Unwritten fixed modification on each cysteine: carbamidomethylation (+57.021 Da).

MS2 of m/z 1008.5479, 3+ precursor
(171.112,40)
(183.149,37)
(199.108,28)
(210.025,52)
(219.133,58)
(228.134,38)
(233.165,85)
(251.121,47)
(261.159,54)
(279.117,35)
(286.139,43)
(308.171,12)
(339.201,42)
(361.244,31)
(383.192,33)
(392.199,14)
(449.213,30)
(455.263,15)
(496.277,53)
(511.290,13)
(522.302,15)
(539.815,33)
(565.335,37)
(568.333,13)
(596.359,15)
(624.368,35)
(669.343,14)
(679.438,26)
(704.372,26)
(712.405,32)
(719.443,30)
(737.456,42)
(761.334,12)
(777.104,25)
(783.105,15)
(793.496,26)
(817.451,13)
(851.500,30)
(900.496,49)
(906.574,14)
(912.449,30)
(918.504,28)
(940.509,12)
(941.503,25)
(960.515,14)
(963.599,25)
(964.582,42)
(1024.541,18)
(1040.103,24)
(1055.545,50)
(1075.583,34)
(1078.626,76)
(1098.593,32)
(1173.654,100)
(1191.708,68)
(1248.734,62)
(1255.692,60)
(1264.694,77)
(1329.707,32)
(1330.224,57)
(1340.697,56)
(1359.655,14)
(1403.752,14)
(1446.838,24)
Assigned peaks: {"171.11": "b2", "199.11": "internal-PT", "219.13": "y2", "228.13": "internal-IN", "233.17": "internal-FL-CO", "251.12": "internal-MF-CO", "261.16": "internal-FL", "279.12": "internal-MF", "286.14": "b3", "339.20": "internal-PIQ", "383.19": "b4", "392.20": "internal-MFL", "455.26": "internal-INLN", "496.28": "b5", "539.82": "b10++", "596.36": "b11++", "624.37": "b6", "704.37": "internal-PIQIHD", "719.44": "b7-H2O", "737.46": "b7", "851.50": "b8", "964.58": "b9", "1075.58": "b20++", "1078.63": "b10", "1173.65": "b22-H2O++", "1191.71": "b11", "1248.73": "b12", "1255.69": "b23-NH3++", "1264.69": "y22++", "1329.71": "b24++", "1446.84": "b14"}
Peptide: IGDPIKINLNLGPTPIQIHDLTYMFLS - 0.99
Elemental formula: C140H223N33O39S; Error: +0.6 ppm; Bond coverage: 15 of 26; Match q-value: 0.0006

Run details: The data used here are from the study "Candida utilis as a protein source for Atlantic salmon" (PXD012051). Sample origin: Salmo salar. Conditions of this sample: material: blood plasma. Enzyme used for proteolysis: trypsin. The experiment used Q Exactive as its mass spectrometer.